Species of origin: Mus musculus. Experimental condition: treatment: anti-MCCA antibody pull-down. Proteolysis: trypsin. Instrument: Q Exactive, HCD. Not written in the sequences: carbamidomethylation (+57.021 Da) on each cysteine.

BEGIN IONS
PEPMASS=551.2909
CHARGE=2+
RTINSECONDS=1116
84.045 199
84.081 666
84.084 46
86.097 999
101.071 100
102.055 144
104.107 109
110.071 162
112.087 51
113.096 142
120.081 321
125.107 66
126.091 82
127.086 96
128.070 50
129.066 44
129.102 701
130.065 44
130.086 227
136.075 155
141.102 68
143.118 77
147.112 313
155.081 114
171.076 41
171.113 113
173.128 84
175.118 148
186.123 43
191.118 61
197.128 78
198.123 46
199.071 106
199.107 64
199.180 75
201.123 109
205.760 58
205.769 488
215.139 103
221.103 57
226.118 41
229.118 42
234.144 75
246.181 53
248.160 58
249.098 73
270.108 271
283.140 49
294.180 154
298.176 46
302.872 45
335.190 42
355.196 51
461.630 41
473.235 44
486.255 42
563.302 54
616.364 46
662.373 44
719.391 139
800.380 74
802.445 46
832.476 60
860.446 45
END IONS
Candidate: (+26)-AGDLGVDLTSK - 0.85
Monoisotopic mass: 1100.5714 Da; Cleavages seen: 8 of 10; Protein match: Electron transfer flavoprotein subunit beta (Etfb, Q9DCW4); Protein positions: 211-221; Neutral mass: 1100.567 Da; Order not shown by the fragments: A1-G2, D7-L8
Annotation:
- imm(K-NH3), 84.08
- imm(L/I), 86.10
- a2, 127.09
- y1-H2O, 129.10
- y1-NH3, 130.09
- y1, 147.11
- b2, 155.08
- y2, 234.14
- b3, 270.11
- y3, 335.19
- y5, 563.30
- y6, 662.37
- y7, 719.39
- y8, 832.48